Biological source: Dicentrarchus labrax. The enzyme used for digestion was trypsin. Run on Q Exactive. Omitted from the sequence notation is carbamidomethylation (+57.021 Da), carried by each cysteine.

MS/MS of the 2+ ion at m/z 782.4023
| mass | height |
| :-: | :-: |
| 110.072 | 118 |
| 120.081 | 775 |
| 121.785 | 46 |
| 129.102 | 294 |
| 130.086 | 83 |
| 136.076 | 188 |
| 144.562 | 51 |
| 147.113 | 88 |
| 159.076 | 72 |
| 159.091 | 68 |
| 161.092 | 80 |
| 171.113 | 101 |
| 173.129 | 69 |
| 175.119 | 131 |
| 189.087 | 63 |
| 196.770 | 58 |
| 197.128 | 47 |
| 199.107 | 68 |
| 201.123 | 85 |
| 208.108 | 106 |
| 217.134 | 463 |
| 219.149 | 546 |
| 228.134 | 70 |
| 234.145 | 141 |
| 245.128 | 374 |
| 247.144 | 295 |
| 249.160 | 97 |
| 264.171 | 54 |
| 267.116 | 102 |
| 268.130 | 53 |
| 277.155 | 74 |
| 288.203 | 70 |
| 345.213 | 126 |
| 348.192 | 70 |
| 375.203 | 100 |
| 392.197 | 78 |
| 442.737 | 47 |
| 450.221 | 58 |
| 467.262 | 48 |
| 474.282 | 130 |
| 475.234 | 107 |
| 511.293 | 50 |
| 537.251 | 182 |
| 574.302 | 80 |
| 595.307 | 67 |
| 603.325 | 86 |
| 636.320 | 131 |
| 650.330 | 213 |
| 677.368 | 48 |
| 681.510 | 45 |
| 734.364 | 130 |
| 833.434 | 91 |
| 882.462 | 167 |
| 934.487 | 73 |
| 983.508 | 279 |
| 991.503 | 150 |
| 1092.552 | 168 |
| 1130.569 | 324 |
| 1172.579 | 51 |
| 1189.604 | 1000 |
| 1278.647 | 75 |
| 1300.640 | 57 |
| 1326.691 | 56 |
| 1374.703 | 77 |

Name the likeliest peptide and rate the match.
FVQPTGTVMEWLR [confident, 99%]

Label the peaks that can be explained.
175.119 -> y1, 288.203 -> y2, 474.282 -> y3, 603.325 -> y4, 734.364 -> y5, 833.434 -> y6, 934.487 -> y7, 991.503 -> y8, 1092.552 -> y9, 1189.604 -> y10, 595.307 -> y10^2, 247.144 -> b2, 375.203 -> b3, 1172.579 -> y10-17, 1300.640 -> y11-17, 650.330 -> y11-18^2, 219.149 -> a2, 159.076 -> int. TG, 171.113 -> int. PT-28, 173.129 -> int. TV-28, 199.107 -> int. PT, 201.123 -> int. TV, 228.134 -> int. VQ, 120.081 -> imm F, 159.091 -> imm W